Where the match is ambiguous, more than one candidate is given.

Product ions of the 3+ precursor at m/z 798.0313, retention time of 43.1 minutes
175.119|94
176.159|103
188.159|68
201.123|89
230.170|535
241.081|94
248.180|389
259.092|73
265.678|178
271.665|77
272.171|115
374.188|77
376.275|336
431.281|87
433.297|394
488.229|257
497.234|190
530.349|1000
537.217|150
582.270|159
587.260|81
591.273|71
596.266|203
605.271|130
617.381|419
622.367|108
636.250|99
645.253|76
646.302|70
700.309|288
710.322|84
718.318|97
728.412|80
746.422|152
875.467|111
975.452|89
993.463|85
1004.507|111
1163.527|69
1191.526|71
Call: (tmt)-SRS(ph)TC(cam)GDSEVEEESPGK(tmt) - 50% or (tmt)-S(ph)RSTC(cam)GDSEVEEESPGK(tmt) - 40% or (tmt)-SRST(ph)C(cam)GDSEVEEESPGK(tmt) - 5%
Same sequence; the site is what is uncertain.
Organism: Homo sapiens
What each peak is (best match):
y1: 376.28
y2: 433.30
y3: 530.35
y3^2+: 265.68
y4: 617.38
y5: 746.42
y6: 875.47
y7: 1004.51
b7^2+: 537.22
b9^2+: 645.25
y5-18: 728.41
b3-98^2+: 271.67
b7-98: 975.45
b7-98^2+: 488.23
b9-98: 1191.53
b9-98^2+: 596.27
b9-18^2+: 636.25
b11-98^2+: 710.32
internal EE-18: 241.08
internal EE: 259.09
intact tag: 230.17

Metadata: Sample from Homo sapiens. Cleavage enzyme: trypsin. Mass spectrometer: Q Exactive.